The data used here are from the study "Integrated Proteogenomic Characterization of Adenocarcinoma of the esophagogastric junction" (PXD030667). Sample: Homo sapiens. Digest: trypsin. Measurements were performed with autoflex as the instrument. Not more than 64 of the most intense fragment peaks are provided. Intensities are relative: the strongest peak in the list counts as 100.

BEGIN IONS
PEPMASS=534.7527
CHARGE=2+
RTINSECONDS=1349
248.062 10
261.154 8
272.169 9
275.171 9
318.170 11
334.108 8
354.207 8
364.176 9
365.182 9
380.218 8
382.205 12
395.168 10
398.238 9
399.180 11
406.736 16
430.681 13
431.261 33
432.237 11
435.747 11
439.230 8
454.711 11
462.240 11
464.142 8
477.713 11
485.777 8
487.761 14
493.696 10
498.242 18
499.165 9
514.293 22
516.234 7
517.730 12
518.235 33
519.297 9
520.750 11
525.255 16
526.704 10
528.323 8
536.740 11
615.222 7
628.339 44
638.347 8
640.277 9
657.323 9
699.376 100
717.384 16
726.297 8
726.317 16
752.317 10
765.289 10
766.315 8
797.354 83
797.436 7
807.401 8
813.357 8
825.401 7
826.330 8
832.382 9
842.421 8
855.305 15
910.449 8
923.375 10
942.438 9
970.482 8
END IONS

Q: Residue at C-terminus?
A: Lysine, symbol K.

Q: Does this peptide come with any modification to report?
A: Yes, as follows: phosphorylation on T6.

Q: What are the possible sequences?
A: TGIANT(ph)LGNK (prob. 99%)

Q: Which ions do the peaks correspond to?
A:
261.154  y2
399.180  y7++
406.736  y8-H3PO4++
431.261  y4
439.230  b5-H2O
514.293  y5-H3PO4
628.339  y6-H3PO4
699.376  y7-H3PO4
726.317  y6
797.354  y7

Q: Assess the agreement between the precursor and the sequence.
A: Calculated m/z 534.7579 implies an error of -9.7 ppm.

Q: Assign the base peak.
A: The peak at m/z 699.376 is assigned to y7-H3PO4, which represents the last 7 residues (ANTLGNK), charge 1+ after loss of phosphoric acid.

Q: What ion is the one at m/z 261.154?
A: m/z 261.154 corresponds to y2, i.e. the last 2 residues (NK), charge 1+.